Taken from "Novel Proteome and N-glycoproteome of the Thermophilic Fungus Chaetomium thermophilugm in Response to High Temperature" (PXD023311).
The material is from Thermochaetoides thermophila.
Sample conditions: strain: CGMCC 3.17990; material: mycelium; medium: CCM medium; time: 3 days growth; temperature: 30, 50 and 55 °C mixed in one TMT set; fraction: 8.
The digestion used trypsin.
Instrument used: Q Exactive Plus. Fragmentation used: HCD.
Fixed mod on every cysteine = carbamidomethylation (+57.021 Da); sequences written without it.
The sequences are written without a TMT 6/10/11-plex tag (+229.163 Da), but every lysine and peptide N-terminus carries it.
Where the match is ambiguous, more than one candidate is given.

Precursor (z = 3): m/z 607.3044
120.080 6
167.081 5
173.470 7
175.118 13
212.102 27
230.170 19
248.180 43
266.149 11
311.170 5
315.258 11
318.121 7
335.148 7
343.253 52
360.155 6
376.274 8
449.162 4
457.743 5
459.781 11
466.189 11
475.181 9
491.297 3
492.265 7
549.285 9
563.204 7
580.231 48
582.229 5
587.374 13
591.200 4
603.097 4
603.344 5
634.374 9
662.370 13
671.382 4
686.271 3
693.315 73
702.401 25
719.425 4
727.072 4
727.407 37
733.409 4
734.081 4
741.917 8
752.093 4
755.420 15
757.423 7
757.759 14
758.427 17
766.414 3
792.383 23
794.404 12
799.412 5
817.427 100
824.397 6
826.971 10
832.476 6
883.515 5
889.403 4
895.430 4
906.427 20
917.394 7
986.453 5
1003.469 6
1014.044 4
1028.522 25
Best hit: IPFDDPNVLNMCR
Posterior probability: 99%
Alternatives: -
Elemental formula: C76[13C]4H127N20[15N]O23S2; Protein: Putative inorganic phosphate transporter protein (CTHT_0007540, G0RYQ7)
Marked peaks: y1 (175.118), y2 (335.148), y3 (466.189), y4 (580.231), y5 (693.315), y6 (792.383), y7 (906.427), y8 (1003.469), b1 (343.253), b3 (587.374), b4 (702.401), b5 (817.427), b7 (1028.522), y2-17 (318.121), y3-17 (449.162), y4-17 (563.204), y7-17 (889.403), y8-17 (986.453), b5-18 (799.412), a1 (315.258), int. PN (212.102), int. PNV (311.170), int. PFD (360.155), int. PFDD (475.181), imm. F (120.080), tag ion (230.170)